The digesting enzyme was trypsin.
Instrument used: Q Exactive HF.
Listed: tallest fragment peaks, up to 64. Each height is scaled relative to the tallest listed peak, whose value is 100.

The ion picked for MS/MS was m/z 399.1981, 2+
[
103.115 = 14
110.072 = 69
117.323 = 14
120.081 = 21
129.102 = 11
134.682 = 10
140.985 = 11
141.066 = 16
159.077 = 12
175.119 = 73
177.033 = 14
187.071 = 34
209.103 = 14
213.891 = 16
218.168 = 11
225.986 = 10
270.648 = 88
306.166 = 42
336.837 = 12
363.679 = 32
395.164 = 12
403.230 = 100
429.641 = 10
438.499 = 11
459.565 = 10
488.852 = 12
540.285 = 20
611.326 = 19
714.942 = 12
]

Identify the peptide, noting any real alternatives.
ADAHLDR
Confidence: 0.98
Lower-ranked matches: n/a

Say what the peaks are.
403.23 is y3; 270.65 is y4 2+; 175.12 is y1; 110.07 is H immonium; 306.17 is y5 2+; 187.07 is b2; 363.68 is y6 2+; 540.29 is y4; 611.33 is y5; 209.10 is internal-AH; 395.16 is b4; 159.08 is a2

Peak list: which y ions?
y1, y3, y4, y5 and y6.

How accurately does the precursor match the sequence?
The error is -1.4 ppm, given a calculated m/z of 399.1987.

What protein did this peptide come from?
Histidine-rich glycoprotein (HRG, P04196), residues 54 to 60.